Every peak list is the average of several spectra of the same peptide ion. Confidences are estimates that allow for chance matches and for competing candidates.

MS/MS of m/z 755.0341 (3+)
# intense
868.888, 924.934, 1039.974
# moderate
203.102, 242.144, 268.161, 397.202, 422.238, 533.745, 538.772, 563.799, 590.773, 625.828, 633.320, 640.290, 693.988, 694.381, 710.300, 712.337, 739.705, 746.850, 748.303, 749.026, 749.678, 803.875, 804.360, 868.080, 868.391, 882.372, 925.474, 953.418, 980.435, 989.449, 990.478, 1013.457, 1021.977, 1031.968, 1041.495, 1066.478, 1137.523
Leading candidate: ALTELENAFHALATDDEFQK - 0.99
Modifications: none; Calculated mass: 2262.0804 Da; Explained intensity: 57%; Source protein: Tryptophan synthase beta chain 1 (TSB1, P43283); Location: 15-34; Organism: Zea mays
Interpreted peaks:
- y18^2+, 1039.974
- y16^2+, 924.934
- y17^2+, 989.449
- prec-H2O^3+, 749.026
- y8, 953.418
- y7, 882.372
- y14^2+, 803.875
- y15^2+, 868.391
- y9, 1066.478
- b3-H2O, 268.161
- y13^2+, 746.850
- y10, 1137.523
- b4-H2O, 397.202
- y17-H2O^2+, 980.435
- y3, 422.238
- y9^2+, 533.745
- b11-NH3^2+, 590.773
- y3-NH3^2+, 203.102

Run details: The sample was obtained from Zea mays. Fragmentation was carried out by CID.